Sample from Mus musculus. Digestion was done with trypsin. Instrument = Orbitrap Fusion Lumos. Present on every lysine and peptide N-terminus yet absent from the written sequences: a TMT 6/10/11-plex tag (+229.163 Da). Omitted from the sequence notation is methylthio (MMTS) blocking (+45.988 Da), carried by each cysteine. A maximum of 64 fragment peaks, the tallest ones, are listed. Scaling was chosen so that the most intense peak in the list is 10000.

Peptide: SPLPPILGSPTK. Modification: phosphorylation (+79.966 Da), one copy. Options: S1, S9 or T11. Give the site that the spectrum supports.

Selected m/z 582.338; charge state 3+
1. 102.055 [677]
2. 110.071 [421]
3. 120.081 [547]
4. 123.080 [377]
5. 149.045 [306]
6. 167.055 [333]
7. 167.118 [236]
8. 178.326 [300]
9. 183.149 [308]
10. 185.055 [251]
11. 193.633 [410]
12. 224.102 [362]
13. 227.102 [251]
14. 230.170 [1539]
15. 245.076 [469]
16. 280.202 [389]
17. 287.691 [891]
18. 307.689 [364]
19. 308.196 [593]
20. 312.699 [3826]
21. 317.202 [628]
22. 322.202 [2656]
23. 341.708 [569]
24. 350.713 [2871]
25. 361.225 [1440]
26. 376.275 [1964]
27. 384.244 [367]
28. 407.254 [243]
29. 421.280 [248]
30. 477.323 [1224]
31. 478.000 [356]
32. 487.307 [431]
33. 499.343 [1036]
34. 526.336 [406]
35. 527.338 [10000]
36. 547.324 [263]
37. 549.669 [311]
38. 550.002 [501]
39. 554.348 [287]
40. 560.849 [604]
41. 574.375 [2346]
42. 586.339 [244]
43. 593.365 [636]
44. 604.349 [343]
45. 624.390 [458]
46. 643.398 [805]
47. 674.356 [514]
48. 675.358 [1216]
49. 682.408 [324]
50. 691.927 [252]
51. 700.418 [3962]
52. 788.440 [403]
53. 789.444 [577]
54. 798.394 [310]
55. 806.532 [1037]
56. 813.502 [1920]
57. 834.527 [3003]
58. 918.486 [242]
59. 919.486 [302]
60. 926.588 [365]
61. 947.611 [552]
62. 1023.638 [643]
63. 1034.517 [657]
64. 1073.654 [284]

Placement on S9 fits y3++ at 287.691, y2 at 477.323 and y3 at 574.375; placement on T11 does not. The assignment to S9 agrees with b1 at 317.202, b3 at 527.338 and b6 at 834.527, while the assignment to S1 does not. site: S9 | peptide: SPLPPILGS(ph)PTK.

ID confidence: high, 99%
Labelled peaks:
376.28,y1
477.32,y2
574.38,y3
287.69,y3++
798.39,y5
317.20,b1
527.34,b3
624.39,b4
834.53,b6
947.61,b7
643.40,y4-H3PO4
322.20,y4-H3PO4++
700.42,y5-H3PO4
350.71,y5-H3PO4++
813.50,y6-H3PO4
407.25,y6-H3PO4++
926.59,y7-H3PO4
1023.64,y8-H3PO4
560.85,y9-H3PO4++
1073.65,b9-H3PO4
499.34,a3
806.53,a6
308.20,internal PLP
421.28,internal LPPI
230.17,tag ion